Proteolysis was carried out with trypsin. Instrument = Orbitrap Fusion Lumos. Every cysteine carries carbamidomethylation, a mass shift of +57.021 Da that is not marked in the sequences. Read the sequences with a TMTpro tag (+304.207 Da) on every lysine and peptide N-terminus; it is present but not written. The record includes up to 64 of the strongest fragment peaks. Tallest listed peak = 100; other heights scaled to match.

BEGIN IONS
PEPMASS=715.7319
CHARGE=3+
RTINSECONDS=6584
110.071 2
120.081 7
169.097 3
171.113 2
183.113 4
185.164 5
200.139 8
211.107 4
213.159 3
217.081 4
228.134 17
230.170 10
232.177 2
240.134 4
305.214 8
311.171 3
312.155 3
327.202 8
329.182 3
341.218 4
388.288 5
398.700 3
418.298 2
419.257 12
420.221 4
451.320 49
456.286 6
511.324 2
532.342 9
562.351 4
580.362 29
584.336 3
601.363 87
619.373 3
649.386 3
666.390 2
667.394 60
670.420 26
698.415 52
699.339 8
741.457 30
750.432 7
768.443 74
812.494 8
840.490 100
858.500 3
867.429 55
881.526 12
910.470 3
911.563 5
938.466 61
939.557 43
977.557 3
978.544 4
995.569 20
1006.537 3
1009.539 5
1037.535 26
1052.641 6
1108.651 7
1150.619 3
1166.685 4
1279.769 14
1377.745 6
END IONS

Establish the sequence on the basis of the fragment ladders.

The precursor sits at m/z 715.7319 with charge 3+, so the neutral mass is 2144.174 Da.

Beginning at water plus a proton (19.018), read the y ions from the C-terminus:
y1 451.320: +432.302 = K(+304.21)
y2 580.362: +129.042 = E
y3 667.394: +87.032 = S
y4 768.443: +101.049 = T
y5 881.526: +113.083 = L/I
y6 995.569: +114.043 = N
y7 1108.651: +113.082 = L/I
Last y ion to MH+: 1036.53 = a stretch that the mass alone does not identify

We read the b series from the N-terminus, starting from a proton (1.007):
b1 419.257: +418.250 = N with the terminal +304.21
b2 532.342: +113.085 = L/I
b3 699.339: +166.997 = S(+79.97)
b5 867.429: +168.090 = a gap that could be A + P
b6 938.466: +71.037 = A
b7 1037.535: +99.069 = V
b8 1150.619: +113.084 = L/I
b10 1377.745: +227.126 = a gap that could be A + R, or L/I + N, or Q + V

These steps get as far as NLS(ph)[168.090 Da]AVLNLTSEK, leaving the gaps open. L is written for L/I.

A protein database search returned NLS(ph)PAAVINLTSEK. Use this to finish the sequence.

The gap of 168.090 is PA, calculated 168.090.
Whole peptide: calculated 2144.174 Da, measured 2144.174.

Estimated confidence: almost certain
Marked peaks:
int(PA) 169.097
int(AV) 171.113
int(VI-CO) 185.164
int(IN-CO) 200.139
int(VI) 213.159
int(SE) 217.081
int(IN) 228.134
int(PAA) 240.134
intact tag 305.214
int(NLT-H2O) 311.171
int(VIN) 327.202
int(NLT) 329.182
int(INL) 341.218
b1+ 419.257
y1+ 451.320
b2+ 532.342
y2-H2O+ 562.351
y2+ 580.362
b3-H3PO4+ 601.363
y3-H2O+ 649.386
y10-H2O++ 666.390
y3+ 667.394
b4-H3PO4+ 698.415
b3+ 699.339
y4-H2O+ 750.432
y4+ 768.443
b6-H3PO4+ 840.490
b5+ 867.429
y5+ 881.526
a6+ 910.470
b6+ 938.466
b7-H3PO4+ 939.557
y6-H2O+ 977.557
y6-NH3+ 978.544
y6+ 995.569
a7+ 1009.539
b7+ 1037.535
b8-H3PO4+ 1052.641
y7+ 1108.651
b8+ 1150.619
b9-H3PO4+ 1166.685
b10-H3PO4+ 1279.769
b10+ 1377.745